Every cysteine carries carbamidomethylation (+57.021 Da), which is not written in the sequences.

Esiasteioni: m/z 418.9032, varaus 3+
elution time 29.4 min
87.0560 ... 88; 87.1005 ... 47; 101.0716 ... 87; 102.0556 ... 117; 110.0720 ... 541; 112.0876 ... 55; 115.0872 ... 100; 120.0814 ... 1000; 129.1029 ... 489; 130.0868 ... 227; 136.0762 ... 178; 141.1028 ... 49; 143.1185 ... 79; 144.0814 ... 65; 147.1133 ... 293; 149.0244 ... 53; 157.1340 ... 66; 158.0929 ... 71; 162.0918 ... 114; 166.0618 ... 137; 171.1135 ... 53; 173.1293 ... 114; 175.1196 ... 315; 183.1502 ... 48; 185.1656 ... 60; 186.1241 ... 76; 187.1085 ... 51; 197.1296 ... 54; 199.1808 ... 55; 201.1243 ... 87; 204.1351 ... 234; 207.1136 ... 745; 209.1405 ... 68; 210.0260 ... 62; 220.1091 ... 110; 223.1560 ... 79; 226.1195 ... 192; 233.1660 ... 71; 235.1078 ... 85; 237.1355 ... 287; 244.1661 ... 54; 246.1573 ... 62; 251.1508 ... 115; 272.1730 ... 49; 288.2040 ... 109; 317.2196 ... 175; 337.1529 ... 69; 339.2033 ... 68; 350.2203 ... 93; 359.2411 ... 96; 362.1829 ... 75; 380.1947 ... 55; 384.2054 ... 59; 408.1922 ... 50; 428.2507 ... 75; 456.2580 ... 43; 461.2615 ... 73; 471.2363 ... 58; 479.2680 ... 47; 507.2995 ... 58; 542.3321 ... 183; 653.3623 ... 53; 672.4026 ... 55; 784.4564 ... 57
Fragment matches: immonium F = 120.08 | a2 = 207.11 | immonium H = 110.07 | y1-H2O = 129.10 | y1 = 147.11 | int. VH = 237.14 | y2 = 204.14 | y1-NH3 = 130.09 | int. PQ = 226.12 | y5 = 542.33 | y3 = 317.22 | immonium E = 102.06 | int. HL = 251.15 | int. VHL = 350.22 | immonium Q = 101.07 | b2 = 235.11 | int. HL-CO = 223.16 | int. LG-CO = 143.12 | y2-H2O = 186.12 | y4-NH3 = 428.25 | int. HLE-H2O = 362.18 | y8^2+ = 461.26 | int. PQL = 339.20 | int. VH-CO = 209.14 | int. FVH = 384.21 | b4 = 471.24 | y7 = 784.46 | int. HLE = 380.19 | int. LG = 171.11 | y6-H2O = 653.36 | y2-NH3 = 187.11
Assignment: SFVHLEPQLGK (99%)
Mods: none
Matched intensity: 68%
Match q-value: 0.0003
Precursor neutral mass: 1253.688 Da

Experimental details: The study's record names Rattus norvegicus and Cavia porcellus. Sample details: run type: fraction series; material: cochlea (whole tissue); health: healthy; extract: SDS-PAGE in-gel trypsin digest; fraction: gel slice 2. Digestion: trypsin. MS/MS on Q Exactive, fragmentation by HCD.